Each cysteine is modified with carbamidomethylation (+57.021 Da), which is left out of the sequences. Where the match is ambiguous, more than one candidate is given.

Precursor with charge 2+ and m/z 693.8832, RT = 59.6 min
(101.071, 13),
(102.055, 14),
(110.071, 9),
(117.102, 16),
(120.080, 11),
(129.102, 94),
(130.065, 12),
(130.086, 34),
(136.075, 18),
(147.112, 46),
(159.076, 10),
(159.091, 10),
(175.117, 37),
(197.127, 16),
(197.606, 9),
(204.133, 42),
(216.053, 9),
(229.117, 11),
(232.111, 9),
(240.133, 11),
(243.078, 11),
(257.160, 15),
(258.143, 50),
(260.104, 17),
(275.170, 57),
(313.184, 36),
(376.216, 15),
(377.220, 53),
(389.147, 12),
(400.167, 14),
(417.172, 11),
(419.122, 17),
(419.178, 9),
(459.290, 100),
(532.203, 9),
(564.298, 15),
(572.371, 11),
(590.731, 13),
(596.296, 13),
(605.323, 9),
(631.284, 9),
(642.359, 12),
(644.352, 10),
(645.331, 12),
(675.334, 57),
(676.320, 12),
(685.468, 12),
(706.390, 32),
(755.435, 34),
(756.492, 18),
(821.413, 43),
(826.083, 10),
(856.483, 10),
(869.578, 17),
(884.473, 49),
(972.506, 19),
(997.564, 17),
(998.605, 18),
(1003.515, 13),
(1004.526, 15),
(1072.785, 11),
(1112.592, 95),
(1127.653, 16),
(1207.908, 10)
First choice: VCEEIAILPSKK (0.99)
Elemental formula: C61H107N15O19S
Calculated monoisotopic mass: 1385.7588 Da
Matched intensity: 34%
Cleavages seen: 9 of 11
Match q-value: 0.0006
Protein match: Small ribosomal subunit protein eS17 (MEDL_10275, A0A8S3QLB0)
Order taken from the database: P9-K11
What each peak is:
m/z 147.112: y1
m/z 459.290: y4
m/z 572.371: y5
m/z 685.468: y6
m/z 756.492: y7
m/z 869.578: y8
m/z 998.605: y9
m/z 1127.653: y10
m/z 644.352: y11(2+)
m/z 260.104: b2
m/z 389.147: b3
m/z 631.284: b5
m/z 129.102: y1-H2O
m/z 130.086: y1-NH3
m/z 232.111: a2
m/z 313.184: int PSK
m/z 419.122: int CEE
m/z 532.203: int CEEI
m/z 102.055: immonium E

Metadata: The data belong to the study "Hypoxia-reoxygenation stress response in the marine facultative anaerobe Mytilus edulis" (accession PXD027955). This one is from Mytilus edulis. Conditions of this sample: material: digestive gland mitochondria; extract: phosphoprotein enrichment; treatment: normoxic control. Enzyme: trypsin. Spectrometer: Q Exactive.